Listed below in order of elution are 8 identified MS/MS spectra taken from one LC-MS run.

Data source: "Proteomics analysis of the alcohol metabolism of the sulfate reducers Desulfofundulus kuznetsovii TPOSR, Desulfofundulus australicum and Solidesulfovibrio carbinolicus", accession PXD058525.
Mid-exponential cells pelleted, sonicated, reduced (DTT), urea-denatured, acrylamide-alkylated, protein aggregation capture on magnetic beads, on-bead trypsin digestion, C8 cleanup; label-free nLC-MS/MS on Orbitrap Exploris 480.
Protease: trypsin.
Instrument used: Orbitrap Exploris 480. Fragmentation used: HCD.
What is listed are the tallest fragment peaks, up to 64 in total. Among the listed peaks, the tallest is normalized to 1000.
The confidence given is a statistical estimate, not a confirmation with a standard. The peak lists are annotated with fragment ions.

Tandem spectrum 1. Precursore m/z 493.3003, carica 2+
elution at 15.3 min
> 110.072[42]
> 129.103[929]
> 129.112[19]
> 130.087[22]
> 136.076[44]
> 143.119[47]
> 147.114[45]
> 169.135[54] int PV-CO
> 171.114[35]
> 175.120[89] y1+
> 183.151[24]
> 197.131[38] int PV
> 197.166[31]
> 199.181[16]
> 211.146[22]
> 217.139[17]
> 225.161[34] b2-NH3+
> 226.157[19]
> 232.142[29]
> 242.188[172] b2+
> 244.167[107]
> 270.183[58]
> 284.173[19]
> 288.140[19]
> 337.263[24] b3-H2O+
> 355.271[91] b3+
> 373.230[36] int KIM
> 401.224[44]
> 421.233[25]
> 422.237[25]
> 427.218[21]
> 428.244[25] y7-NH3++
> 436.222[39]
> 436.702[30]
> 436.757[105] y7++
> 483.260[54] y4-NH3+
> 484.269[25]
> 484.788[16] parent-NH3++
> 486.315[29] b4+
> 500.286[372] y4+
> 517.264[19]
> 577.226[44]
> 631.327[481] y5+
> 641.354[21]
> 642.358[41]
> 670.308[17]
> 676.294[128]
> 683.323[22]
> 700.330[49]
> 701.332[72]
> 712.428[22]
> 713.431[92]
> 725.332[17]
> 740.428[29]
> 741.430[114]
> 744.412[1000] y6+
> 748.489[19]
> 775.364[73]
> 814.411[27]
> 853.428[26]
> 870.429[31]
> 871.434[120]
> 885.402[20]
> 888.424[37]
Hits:
  LKIMPVER 0.98
PTMs: none

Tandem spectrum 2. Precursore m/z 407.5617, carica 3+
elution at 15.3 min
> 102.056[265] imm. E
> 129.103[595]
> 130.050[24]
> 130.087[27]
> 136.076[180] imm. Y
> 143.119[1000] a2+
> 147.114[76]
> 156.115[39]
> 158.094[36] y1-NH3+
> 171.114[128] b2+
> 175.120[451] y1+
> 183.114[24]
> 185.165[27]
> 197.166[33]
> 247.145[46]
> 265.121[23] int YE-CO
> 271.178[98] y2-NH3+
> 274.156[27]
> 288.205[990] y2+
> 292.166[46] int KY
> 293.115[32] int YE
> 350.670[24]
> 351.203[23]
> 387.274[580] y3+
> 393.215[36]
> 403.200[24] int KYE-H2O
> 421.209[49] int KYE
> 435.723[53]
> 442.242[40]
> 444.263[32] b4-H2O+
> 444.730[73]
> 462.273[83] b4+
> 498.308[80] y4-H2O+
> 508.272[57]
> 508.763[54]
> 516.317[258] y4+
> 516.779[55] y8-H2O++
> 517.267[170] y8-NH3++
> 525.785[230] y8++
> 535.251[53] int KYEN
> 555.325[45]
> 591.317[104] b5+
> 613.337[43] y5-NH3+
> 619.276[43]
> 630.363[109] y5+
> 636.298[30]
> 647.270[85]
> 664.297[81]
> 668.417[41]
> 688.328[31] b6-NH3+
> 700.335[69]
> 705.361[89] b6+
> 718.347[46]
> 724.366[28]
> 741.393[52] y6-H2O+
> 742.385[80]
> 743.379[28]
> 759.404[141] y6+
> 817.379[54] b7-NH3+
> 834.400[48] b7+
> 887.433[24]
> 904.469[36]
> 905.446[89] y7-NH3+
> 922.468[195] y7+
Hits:
  GIKYENEVIR 0.99
PTMs: none

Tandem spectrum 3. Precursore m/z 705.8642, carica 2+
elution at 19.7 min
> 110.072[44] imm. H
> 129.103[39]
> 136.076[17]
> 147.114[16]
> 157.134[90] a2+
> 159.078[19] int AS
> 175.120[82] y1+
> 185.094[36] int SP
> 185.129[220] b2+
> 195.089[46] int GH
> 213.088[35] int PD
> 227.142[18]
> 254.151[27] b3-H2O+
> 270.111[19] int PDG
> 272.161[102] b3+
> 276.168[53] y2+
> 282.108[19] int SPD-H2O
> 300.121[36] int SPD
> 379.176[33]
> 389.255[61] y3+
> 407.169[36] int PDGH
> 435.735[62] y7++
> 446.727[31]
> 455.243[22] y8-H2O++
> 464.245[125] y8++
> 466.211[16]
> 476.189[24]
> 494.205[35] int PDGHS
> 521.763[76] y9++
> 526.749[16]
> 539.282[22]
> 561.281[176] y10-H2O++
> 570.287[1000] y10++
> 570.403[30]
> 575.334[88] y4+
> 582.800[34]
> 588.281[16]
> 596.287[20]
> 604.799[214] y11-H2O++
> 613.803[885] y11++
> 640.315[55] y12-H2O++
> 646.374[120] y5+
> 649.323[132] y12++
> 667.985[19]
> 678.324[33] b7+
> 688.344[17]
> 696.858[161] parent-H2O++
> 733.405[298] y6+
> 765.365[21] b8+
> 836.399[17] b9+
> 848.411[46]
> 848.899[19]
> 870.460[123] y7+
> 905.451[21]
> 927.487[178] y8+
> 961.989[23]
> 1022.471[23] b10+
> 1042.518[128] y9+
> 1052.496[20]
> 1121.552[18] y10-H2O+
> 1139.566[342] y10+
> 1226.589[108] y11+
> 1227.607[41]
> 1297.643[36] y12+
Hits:
  LASPDGHSAWLTR 0.99
PTMs: none

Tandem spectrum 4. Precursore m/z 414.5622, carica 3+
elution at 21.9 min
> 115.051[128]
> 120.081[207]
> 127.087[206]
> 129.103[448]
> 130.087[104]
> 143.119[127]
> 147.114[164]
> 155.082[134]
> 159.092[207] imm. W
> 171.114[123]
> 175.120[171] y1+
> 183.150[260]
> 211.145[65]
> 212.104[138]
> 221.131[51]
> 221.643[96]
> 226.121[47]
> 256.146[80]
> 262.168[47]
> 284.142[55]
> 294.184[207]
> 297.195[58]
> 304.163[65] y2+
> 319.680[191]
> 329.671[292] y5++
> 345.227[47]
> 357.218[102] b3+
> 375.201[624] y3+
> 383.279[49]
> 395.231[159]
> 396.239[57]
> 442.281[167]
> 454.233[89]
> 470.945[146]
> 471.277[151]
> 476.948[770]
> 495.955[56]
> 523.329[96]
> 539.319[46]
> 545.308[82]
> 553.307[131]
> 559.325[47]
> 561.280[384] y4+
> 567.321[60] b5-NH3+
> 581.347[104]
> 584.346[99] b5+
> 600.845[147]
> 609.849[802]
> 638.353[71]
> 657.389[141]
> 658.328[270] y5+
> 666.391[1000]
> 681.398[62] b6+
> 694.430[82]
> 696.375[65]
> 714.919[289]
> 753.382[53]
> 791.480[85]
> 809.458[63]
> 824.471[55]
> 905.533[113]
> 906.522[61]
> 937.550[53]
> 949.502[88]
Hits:
  LKDLNPWAER 0.99
PTMs: none
Probably co-isolated: LGGPLLRPVDDKTFK (4+), giving 147.114 y1+ | 171.114 b2+ | 294.184 y2+ | 395.231 y3+ | 523.329 y4+ | 638.353 y5+ | 753.382 y6+ | 949.502 y8+

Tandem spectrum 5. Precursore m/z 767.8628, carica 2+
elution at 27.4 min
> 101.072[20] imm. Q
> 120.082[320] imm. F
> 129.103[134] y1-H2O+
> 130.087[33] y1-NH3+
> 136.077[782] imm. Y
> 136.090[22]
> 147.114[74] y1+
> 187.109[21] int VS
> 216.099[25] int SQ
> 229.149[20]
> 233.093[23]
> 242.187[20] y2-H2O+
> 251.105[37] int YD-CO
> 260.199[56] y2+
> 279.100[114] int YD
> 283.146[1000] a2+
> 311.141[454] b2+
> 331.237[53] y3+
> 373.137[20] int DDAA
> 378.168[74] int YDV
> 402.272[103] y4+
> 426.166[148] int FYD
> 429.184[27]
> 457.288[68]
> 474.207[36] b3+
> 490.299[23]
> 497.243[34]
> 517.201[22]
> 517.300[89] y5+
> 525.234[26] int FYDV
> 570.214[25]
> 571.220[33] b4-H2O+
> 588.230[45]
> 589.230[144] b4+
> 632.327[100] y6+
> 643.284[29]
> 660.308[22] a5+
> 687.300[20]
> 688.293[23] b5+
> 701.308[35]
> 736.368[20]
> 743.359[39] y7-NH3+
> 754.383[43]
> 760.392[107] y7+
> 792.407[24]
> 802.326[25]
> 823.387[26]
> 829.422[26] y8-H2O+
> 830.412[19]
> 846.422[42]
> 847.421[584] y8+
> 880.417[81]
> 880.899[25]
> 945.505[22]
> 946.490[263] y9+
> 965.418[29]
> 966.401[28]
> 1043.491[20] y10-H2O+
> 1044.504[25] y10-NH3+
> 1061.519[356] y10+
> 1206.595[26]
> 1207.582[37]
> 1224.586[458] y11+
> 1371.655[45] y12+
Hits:
  YFYDVSQDDAALK 0.99
PTMs: none

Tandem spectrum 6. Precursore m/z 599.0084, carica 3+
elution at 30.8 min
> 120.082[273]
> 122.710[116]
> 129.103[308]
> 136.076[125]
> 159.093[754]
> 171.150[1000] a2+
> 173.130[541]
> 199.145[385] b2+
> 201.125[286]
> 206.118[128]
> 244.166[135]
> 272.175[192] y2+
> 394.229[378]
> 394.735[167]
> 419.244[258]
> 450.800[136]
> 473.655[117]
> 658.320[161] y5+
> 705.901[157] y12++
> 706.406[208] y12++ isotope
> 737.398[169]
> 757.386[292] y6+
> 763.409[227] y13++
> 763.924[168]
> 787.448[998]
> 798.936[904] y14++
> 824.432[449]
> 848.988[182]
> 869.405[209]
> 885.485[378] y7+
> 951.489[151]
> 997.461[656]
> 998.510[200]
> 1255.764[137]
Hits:
  VVADLGELIKVEQEPR 0.90
PTMs: none

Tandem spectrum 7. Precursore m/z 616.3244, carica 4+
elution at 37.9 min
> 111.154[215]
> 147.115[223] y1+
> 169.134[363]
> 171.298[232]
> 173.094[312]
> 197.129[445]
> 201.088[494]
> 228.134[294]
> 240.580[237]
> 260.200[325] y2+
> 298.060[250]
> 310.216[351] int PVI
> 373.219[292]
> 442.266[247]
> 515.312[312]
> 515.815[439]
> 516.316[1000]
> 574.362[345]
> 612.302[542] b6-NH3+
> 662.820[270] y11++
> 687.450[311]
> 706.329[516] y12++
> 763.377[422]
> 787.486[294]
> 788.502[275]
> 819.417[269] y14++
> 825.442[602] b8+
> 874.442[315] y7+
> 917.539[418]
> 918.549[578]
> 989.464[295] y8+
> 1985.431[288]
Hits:
  GKDQTVPVILSTAYDSFQHDLK 0.90
PTMs: none

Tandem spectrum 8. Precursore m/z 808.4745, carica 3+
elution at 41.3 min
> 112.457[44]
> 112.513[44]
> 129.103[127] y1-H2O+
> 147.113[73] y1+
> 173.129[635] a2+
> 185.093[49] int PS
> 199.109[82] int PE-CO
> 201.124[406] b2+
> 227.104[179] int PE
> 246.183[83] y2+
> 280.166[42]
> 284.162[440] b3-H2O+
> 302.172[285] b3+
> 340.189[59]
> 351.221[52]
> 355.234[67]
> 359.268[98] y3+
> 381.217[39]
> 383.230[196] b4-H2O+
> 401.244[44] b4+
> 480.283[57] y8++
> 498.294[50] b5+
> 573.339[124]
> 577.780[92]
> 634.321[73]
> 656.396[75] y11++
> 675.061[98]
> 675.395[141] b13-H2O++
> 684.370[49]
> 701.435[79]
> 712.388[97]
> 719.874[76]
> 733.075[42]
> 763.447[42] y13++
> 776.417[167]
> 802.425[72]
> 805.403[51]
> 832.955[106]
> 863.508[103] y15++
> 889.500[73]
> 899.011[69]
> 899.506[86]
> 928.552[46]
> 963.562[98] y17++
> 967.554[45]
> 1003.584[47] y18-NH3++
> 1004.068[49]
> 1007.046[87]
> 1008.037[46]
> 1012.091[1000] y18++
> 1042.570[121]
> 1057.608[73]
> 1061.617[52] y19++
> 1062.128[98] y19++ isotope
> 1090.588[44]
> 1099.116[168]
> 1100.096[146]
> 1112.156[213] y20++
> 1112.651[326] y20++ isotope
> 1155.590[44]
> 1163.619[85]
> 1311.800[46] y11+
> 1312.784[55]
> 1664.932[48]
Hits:
  TVTVPSITVVDVRPEMNLILVK 0.99
PTMs: none